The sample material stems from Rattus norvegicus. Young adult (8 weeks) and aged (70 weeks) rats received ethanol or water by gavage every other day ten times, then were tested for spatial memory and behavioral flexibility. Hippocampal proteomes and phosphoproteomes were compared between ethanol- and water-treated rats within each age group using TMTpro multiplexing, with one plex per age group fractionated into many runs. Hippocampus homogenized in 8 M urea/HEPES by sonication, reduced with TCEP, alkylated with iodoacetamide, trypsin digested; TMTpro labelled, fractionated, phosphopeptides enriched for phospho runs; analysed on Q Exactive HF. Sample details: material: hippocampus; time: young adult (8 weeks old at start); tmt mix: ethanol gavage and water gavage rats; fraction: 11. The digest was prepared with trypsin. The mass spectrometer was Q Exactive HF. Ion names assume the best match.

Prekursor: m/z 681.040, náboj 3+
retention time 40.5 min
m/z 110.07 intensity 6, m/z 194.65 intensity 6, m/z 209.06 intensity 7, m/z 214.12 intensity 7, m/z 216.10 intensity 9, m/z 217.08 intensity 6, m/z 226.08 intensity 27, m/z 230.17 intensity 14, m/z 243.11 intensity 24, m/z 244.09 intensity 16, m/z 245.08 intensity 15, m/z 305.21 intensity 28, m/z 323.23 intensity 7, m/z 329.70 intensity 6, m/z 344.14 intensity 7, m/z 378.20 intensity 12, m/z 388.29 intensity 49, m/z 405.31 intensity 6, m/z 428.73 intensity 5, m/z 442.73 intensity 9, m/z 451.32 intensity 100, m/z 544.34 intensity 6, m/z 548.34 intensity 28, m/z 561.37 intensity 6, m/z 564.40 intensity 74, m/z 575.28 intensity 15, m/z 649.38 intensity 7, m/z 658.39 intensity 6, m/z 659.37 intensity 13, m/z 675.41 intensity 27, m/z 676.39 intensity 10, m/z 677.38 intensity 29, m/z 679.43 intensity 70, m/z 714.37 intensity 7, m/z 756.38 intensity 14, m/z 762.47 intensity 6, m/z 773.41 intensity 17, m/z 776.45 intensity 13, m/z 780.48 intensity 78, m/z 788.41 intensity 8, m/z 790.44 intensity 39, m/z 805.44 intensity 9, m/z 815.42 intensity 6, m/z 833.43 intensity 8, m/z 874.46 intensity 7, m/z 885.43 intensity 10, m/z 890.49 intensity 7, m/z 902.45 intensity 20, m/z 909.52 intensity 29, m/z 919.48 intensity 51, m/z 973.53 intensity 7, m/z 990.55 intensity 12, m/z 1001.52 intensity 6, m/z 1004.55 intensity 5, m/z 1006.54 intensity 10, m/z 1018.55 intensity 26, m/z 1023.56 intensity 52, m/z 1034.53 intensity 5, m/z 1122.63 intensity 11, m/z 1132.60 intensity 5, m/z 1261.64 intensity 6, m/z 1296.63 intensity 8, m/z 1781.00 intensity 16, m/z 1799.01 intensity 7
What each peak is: int. VN (214.12) | int. NE-CO (216.10) | int. TD (217.08) | b2-NH3 (226.08) | b2 (243.11) | int. NE (244.09) | int. DE (245.08) | cleaved tag (305.21) | b3-NH3²⁺ (329.70) | y1 (451.32) | int. K[TMTpro]D (548.34) | int. QK[TMTpro] (561.37) | y2 (564.40) | b3-NH3 (658.39) | int. K[TMTpro]DE-H2O (659.37) | b3 (675.41) | int. QK[TMTpro]D (676.39) | int. K[TMTpro]DE (677.38) | y3 (679.43) | y4-H2O (762.47) | b4-NH3 (773.41) | int. K[TMTpro]DEV (776.45) | y4 (780.48) | b4 (790.44) | int. QK[TMTpro]DE (805.44) | b5-NH3 (902.45) | y5 (909.52) | b5 (919.48) | a6 (990.55) | b6-NH3 (1001.52) | y6-NH3 (1006.54) | b6 (1018.55) | y6 (1023.56) | y7 (1122.63) | b7 (1132.60) | b8 (1261.64) | y10-H2O (1781.00) | y10 (1799.01)
Peptide matches:
* NQK[TMTpro]DEVNETDLK[TMTpro] [very high]
Modified residues: a TMTpro tag on K3 and a TMTpro tag on K12; Elemental formula: C74[13C]14H147N19[15N]4O31; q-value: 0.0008; Taxon: Rattus norvegicus; Stretches of unproven order: N1-Q2